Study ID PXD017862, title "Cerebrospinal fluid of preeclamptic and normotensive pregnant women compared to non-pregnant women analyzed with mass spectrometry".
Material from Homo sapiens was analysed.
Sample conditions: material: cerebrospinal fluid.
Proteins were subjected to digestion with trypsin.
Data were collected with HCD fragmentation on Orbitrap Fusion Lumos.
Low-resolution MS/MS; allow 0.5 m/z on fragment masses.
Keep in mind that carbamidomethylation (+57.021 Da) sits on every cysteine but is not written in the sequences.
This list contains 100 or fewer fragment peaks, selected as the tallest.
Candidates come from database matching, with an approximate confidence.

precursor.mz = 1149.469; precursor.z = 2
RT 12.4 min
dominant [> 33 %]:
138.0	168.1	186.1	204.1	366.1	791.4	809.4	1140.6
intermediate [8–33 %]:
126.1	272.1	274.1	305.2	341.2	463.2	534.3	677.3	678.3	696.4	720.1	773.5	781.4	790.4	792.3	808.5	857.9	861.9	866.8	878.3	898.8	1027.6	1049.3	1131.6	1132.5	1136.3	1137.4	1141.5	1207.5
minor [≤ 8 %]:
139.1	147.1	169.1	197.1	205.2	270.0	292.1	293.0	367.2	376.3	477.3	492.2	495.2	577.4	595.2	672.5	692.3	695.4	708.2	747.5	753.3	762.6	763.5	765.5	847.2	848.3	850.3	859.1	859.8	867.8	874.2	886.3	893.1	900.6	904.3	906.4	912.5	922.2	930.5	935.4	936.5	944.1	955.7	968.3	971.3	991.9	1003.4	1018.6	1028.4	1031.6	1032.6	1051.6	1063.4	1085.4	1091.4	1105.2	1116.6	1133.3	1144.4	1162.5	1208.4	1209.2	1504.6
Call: EDAGEYECHASNSQGQ[Deamidated]ASASAK, 0.75; EDAGEYECHASNSQ[Deamidated]GQASASAK, 0.20
The peaks do not settle the modification site.
Taxon: Homo sapiens
Neutral mass: 2296.923 Da
Annotated peaks for the leading candidate: 147.1 = y1, 305.2 = y3, 376.3 = y4, 463.2 = y5, 534.3 = y6, 720.1 = y8, 808.5 = y16-H2O++, 848.3 = y9, 898.8 = y17++, 935.4 = y10, 936.5 = y10 isotope, 991.9 = y19++, 1027.6 = y20++, 1049.3 = y11, 1063.4 = a9, 1091.4 = b9, 1136.3 = y12, 1137.4 = y12 isotope, 1140.6 = parent-H2O++, 1144.4 = b10-H2O, 1162.5 = b10, 1207.5 = y13, 1208.4 = y13 isotope, 1504.6 = y15